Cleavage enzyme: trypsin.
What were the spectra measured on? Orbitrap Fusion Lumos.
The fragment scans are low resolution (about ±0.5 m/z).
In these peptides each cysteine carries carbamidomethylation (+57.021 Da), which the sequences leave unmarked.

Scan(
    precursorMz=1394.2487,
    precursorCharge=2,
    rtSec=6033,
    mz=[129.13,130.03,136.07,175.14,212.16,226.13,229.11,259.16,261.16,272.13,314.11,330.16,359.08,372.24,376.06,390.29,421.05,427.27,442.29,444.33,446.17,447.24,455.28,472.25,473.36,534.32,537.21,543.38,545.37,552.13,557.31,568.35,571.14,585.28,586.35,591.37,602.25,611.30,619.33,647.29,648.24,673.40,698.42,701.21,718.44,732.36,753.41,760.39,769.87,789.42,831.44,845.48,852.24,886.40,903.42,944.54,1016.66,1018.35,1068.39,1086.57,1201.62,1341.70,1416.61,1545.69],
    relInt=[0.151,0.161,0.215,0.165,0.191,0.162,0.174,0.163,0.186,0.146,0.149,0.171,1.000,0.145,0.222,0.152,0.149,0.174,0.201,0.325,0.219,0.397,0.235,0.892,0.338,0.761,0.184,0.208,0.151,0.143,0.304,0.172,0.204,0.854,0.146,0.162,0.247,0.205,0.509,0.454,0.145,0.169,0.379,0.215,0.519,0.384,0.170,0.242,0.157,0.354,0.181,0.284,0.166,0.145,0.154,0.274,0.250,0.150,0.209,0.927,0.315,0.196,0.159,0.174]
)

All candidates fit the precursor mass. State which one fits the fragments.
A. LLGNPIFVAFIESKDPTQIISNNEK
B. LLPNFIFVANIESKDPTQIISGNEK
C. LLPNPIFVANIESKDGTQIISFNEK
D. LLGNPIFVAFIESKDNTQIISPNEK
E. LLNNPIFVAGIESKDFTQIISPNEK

Choice B (LLPNFIFVANIESKDPTQIISGNEK).

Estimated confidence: 99%
Peak annotations:
129.13 y1-H2O
130.03 y1-NH3
259.16 y2-NH3
390.29 y3
447.24 y4
534.32 y5
557.31 a5
568.35 b5-NH3
585.28 b5
586.35 b5+i
647.29 y6
648.24 y6+i
698.42 b6
760.39 y7
845.48 b7
944.54 b8
1086.57 y10
1201.62 y11
1416.61 y13
1545.69 y14